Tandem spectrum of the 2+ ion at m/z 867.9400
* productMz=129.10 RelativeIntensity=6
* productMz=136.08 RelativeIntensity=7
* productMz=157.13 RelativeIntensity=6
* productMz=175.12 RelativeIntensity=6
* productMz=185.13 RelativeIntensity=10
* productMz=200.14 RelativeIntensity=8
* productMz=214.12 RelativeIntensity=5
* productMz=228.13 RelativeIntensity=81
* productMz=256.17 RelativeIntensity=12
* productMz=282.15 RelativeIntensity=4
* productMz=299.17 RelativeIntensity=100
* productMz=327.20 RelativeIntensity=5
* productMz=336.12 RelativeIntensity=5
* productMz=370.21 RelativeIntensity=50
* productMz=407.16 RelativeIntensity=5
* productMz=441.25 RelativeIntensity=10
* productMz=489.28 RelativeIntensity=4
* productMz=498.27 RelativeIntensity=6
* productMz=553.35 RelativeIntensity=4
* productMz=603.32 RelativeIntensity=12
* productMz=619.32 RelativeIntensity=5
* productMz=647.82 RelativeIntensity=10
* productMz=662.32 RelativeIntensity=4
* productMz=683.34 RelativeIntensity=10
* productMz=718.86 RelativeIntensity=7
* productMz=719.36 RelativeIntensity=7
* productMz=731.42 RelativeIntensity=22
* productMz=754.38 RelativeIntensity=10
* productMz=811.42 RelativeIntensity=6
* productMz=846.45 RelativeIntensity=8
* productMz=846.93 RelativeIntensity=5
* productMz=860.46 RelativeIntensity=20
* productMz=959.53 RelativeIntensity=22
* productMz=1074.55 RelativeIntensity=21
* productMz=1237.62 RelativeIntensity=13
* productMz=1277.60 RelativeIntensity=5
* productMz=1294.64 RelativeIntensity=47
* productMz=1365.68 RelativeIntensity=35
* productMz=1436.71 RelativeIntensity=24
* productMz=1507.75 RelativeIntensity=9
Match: [+43.0058]-ALAAAGYDVEKNNSRI (99%)
Elemental formula: C73H119N23O26; Matched intensity: 93%; Observed mass: 1733.865 Da; Residues whose order the peaks leave open: A1-L2, N13-I16
Peak identities:
136.08	Imm-Y
157.13	int(LA-CO)
185.13	int(LA)
200.14	a2
214.12	int(AAA)
228.13	b2
256.17	int(LAA)
299.17	b3
327.20	int(LAAA)
336.12	int(GYD)
370.21	b4
407.16	int(AGYD)
441.25	b5
489.28	y4
498.27	b6
603.32	y5
619.32	y10++
647.82	y11++
683.34	y12++
718.86	y13++
719.36	y13++ isotope
731.42	y6
754.38	y14++
860.46	y7
959.53	y8
1074.55	y9
1237.62	y10
1277.60	y11-NH3
1294.64	y11
1365.68	y12
1436.71	y13
1507.75	y14

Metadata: Organism: Homo sapiens. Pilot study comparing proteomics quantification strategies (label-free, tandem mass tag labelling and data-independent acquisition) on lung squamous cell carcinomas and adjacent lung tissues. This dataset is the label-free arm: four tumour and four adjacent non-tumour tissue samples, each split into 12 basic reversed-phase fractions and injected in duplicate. Recorded for this sample: material: lung tissue; clinical group: lung squamous cell carcinoma tumor; method: label-free LC-MS/MS, Q Exactive, basic reversed-phase fractionation; fraction: bRPLC fraction 11. Dissociation method: HCD.